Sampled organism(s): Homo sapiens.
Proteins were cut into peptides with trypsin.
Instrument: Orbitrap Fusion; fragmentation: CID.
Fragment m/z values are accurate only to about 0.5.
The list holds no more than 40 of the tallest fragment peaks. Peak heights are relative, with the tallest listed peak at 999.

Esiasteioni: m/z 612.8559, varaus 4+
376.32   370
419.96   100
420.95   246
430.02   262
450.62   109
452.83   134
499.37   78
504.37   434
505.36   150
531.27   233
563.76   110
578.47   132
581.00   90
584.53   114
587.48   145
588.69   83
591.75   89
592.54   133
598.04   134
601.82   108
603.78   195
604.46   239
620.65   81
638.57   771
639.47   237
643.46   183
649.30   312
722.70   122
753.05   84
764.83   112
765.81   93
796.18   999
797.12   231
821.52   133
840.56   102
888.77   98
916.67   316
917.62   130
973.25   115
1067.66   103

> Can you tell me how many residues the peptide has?
The peptide is 17 residues long.

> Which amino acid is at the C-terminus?
Lysine, i.e. K.

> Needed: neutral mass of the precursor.
With 1.00728 as the proton mass, (m/z − 1.00728) × 4 = 2447.394 Da.

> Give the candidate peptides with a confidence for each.
[TMT6plex]-ADSNTTVK[TMT6plex]PAFPSGLQK[TMT6plex]
Confidence in the match: 0.99

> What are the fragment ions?
m/z 376.32: y1
m/z 430.02: y6++
m/z 504.37: y2
m/z 505.36: y2 M+1
m/z 587.48: y9++
m/z 638.57: b8++
m/z 649.30: y14+++ or b15+++
m/z 722.70: b10++
m/z 796.18: b11++
m/z 840.56: y6-H2O
m/z 916.67: y13++ or b14++
m/z 973.25: b15++

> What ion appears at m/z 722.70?
That peak, m/z 722.70, is b10++: the first 10 residues (ADSNTTVKPA), charge 2+.

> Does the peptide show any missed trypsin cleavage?
No site was missed.

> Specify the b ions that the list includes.
b8, b10, b11 and b15.

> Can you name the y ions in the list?
y1, y2, y6 and y9.